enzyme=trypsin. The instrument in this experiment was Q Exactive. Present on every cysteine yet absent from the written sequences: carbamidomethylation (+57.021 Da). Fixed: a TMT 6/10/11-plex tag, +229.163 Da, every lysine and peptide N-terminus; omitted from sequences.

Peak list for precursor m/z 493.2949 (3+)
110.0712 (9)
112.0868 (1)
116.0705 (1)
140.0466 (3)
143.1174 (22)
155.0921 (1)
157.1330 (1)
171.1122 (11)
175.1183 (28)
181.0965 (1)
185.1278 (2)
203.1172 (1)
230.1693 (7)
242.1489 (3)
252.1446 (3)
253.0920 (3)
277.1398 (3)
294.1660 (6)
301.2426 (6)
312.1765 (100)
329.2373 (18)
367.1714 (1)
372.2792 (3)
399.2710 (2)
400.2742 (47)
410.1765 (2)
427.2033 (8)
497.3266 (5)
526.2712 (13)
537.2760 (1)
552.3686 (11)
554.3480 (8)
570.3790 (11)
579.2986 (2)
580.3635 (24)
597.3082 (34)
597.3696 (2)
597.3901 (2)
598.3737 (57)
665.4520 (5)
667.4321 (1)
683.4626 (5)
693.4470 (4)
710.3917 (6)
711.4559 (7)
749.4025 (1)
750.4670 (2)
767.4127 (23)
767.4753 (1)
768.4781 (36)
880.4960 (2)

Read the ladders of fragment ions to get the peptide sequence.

The neutral mass of the precursor (m/z 493.2949, 3+) is 1476.863 Da.

y series, C-terminal end first, starting from the mass of water plus a proton (19.018):
y1 175.1183: +156.1005 = R
y2 312.1765: +137.0582 = H
y3 427.2033: +115.0268 = D
y4 526.2712: +99.0679 = V
y5 597.3082: +71.0370 = A
y6 710.3917: +113.0835 = L/I
y7 767.4127: +57.0210 = G
y8 880.4960: +113.0833 = L/I
Subtract the last y ion from the whole peptide (MH+): 597.37 = residues left unassigned

The b ladder begins at 1.007 (a proton) and is read from the N-terminus:
b1 329.2373: +328.2300 = V with the terminal +229.16
b2 400.2742: +71.0369 = A
b3 497.3266: +97.0524 = P
b4 598.3737: +101.0471 = T
b5 711.4559: +113.0822 = L/I
b6 768.4781: +57.0222 = G

VAPTIGIAVDHR matches; calculated mass 1476.862 Da. Note that the steps do not separate L from I.

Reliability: 99%
Fragment assignments: immonium H at 110.0712; immonium R-NH3 at 112.0868; int(IG-CO) at 143.1174; int(IA-CO) at 157.1330; int(IG) at 171.1122; y1 at 175.1183; int(IA) at 185.1278; whole tag at 230.1693; int(GIA) at 242.1489; int(DH) at 253.0920; y2-H2O at 294.1660; a1 at 301.2426; y2 at 312.1765; b1 at 329.2373; a2 at 372.2792; b2 at 400.2742; y3-NH3 at 410.1765; y3 at 427.2033; b3 at 497.3266; y4 at 526.2712; a4 at 570.3790; y5-H2O at 579.2986; b4-H2O at 580.3635; y5 at 597.3082; b4 at 598.3737; a5 at 683.4626; b5-H2O at 693.4470; y6 at 710.3917; b5 at 711.4559; y7-H2O at 749.4025; b6-H2O at 750.4670; y7 at 767.4127; b6 at 768.4781; y8 at 880.4960